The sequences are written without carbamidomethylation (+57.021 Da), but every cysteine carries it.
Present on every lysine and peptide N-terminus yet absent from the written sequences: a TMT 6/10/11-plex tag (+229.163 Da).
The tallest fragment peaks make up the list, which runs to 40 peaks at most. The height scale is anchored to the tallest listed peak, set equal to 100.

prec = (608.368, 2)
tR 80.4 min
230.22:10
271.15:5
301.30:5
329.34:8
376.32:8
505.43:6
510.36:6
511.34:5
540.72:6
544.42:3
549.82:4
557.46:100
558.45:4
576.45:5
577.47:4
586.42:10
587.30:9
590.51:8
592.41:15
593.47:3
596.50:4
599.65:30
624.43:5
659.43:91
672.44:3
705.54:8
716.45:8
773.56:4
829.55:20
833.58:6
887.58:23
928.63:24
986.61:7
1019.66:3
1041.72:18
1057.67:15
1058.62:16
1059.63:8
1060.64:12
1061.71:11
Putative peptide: VNTDGLVLR
Confidence: confident
Other candidates: nothing close
Mods: only the fixed ones
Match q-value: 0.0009
From protein: Protein virilizer homolog (VIRMA, Q69YN4)
Protein positions: 106-114
Assignments: 301.30 [a1] | 329.34 [b1] | 544.42 [b3] | 557.46 [y5] | 558.45 [y5 iso1] | 599.65 [parent-H2O++] | 659.43 [b4] | 672.44 [y6] | 716.45 [b5] | 773.56 [y7] | 829.55 [b6] | 887.58 [y8] | 928.63 [b7] | 1041.72 [b8]

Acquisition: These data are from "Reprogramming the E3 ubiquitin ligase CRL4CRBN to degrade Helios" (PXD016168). The sample analysed here came from Homo sapiens. The sample: run type: fraction series; strain: Jurkat; material: cells; health: T-cell acute lymphoblastic leukemia cell line; time: 4 hours; tmt channels: vehicle (DMSO) x3, ALV1 1 µM, ALV2 1 µM; fraction: 13. The digestion used trypsin. Acquisition details: instrument Orbitrap Fusion Lumos, fragmentation CID. Fragment masses are of low resolution, good to about 0.5 m/z.